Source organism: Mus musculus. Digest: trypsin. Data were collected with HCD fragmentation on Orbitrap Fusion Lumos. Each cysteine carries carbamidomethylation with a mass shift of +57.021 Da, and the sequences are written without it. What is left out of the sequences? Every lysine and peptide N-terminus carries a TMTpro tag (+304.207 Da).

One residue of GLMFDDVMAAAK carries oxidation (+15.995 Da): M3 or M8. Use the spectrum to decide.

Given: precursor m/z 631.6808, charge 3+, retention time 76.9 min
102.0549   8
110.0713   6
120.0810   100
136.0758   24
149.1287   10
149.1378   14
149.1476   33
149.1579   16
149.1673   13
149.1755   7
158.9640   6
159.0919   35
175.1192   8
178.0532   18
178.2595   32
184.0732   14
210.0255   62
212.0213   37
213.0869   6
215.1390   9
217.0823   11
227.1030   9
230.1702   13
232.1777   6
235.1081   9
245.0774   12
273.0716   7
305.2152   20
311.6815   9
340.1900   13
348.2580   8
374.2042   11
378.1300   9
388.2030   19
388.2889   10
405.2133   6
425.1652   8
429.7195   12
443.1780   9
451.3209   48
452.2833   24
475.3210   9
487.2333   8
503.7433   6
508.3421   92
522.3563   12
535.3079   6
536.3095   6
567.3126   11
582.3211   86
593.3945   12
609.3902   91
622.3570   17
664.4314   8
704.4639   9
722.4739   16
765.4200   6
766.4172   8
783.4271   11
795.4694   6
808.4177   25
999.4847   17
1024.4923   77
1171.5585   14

b3 at 622.3570, y5 at 795.4694 and b6 at 999.4847 will fit M3 but will not fit M8. The location is M3: GLM(ox)FDDVMAAAK.

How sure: high, 90%
Annotated peaks: 120.08 -> Imm-F, 305.22 -> cleaved tag, 451.32 -> y1, 475.32 -> b2, 522.36 -> y2, 593.39 -> y3, 622.36 -> b3, 664.43 -> y4, 795.47 -> y5, 999.48 -> b6